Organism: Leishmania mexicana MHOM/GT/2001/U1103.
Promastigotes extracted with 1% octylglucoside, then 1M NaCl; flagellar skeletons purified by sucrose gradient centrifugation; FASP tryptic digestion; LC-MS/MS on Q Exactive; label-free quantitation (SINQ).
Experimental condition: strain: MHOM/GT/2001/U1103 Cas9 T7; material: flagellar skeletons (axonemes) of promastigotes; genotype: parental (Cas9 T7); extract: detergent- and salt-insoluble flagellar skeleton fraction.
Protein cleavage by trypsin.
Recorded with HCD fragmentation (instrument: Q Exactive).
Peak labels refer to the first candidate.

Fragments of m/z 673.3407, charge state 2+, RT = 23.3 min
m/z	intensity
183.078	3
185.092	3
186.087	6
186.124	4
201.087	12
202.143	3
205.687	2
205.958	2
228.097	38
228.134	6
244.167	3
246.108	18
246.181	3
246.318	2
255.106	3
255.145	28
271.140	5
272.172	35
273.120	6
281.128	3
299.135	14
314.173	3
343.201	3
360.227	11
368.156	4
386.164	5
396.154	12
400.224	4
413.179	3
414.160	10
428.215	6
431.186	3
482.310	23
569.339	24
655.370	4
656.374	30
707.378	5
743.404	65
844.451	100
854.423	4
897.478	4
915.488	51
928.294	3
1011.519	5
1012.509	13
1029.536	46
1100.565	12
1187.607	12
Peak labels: 272.17 [y2 +PR], 482.31 [y4 +PI], 569.34 [y5 +S], 656.37 [y6 +S], 743.40 [y7 +S], 844.45 [y8 +T], 915.49 [y9 +A], 1029.54 [y10 +N], 1100.57 [y11 +A], 1187.61 [y12 +S], 246.11 [b3 +SAS], 431.19 [b5 +AN], 255.15 [y2-NH3], 897.48 [y9-H2O], 1011.52 [y10-H2O], 1012.51 [y10-NH3], 228.10 [b3-H2O], 299.14 [b4-H2O], 413.18 [b5-H2O], 414.16 [b5-NH3], 185.09 [int SP], 186.09 [int AN], 273.12 [int SAN]
Possible identities:
1. SASANATSSSPIPR: 99%
Monoisotopic mass: 1344.6634 Da
Source protein: Uncharacterized protein (LMXM_05_0370, E9AKE3)
Position in protein: 232-245
Neutral mass: 1344.667 Da
Stretches of unproven order: S1-A2, P11-I12, P13-R14